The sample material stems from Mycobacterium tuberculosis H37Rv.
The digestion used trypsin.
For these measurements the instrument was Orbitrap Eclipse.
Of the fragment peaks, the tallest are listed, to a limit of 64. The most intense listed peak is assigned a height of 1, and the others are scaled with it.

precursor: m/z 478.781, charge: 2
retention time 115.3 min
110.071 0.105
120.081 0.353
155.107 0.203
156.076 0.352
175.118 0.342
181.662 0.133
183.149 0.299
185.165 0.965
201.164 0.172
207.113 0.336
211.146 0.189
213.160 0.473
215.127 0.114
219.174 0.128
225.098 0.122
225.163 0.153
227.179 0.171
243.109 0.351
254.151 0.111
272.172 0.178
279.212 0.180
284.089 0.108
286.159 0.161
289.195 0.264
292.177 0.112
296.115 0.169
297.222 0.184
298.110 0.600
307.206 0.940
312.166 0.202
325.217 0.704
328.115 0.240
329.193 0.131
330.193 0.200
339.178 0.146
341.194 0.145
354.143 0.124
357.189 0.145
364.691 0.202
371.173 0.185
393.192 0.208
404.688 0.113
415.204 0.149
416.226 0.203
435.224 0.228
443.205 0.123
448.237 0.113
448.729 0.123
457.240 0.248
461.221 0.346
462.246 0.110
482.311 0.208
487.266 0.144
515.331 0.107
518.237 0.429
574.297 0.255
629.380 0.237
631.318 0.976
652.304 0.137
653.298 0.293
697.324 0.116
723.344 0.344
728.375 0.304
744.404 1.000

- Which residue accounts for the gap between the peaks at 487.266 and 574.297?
  Subtraction gives 87.031, which matches the residue mass of serine (S) (87.032).

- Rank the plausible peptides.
  LVLGSASPGR
Confidence in the match: firm, 99%

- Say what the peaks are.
  - y8, 744.404
- y7, 631.318
- a2, 185.165
- b2, 213.160
- y1, 175.118
- y6, 574.297
- y4, 416.226
- y3-NH3, 312.166
- y5, 487.266
- y3, 329.193

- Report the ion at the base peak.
  For m/z 744.404, the assignment is y8: the last 8 residues (LGSASPGR), charge 1+.